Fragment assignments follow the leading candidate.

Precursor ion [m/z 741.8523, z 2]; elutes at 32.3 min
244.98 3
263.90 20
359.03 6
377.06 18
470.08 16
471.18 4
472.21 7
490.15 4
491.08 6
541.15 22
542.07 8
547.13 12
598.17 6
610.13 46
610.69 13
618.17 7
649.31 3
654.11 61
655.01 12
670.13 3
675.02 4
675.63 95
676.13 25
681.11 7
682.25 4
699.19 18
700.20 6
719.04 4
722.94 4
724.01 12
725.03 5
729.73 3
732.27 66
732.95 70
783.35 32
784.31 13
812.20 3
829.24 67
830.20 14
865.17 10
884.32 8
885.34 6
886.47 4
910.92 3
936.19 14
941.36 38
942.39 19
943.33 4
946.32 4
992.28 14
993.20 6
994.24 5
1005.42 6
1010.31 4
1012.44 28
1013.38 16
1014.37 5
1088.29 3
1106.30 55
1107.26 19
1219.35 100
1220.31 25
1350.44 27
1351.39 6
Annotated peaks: 1219.35: b11, 732.95: parent-H2O 2+, 829.24: y8, 732.27: y7, 654.11: b5, 1106.30: b10, 1350.44: b12, 1220.31: b11 13C, 263.90: y2, 1107.26: b10 13C, 377.06: y3, 936.19: b8, 830.20: y8 13C, 992.28: y9, 547.13: y5, 655.01: b5 13C, 865.17: b7, 618.17: y6, 1351.39: b12 13C, 491.08: b4, 359.03: y3-H2O, 993.20: b9, 490.15: y4, 1088.29: b10-H2O, 812.20: y8-NH3
Proposed peptide: TPEYYPNAGLIMN
Assignment confidence: 99%
Modified residues: none
Molecular formula: C67H99N15O21S
Precursor mass error: +2.7 ppm
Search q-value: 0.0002
Protein: Apolipoprotein(a) (LPA, P08519)
Species: Homo sapiens
Termini: one end was not made by the enzyme
Residues whose order the peaks leave open: T1-Y4

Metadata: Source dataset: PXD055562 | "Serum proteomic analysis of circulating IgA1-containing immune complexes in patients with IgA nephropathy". Sample organism: Homo sapiens. Proteins were proteolysed with trypsin. For these measurements the instrument was LTQ Orbitrap Velos. The fragment scans are low resolution (about ±0.5 m/z).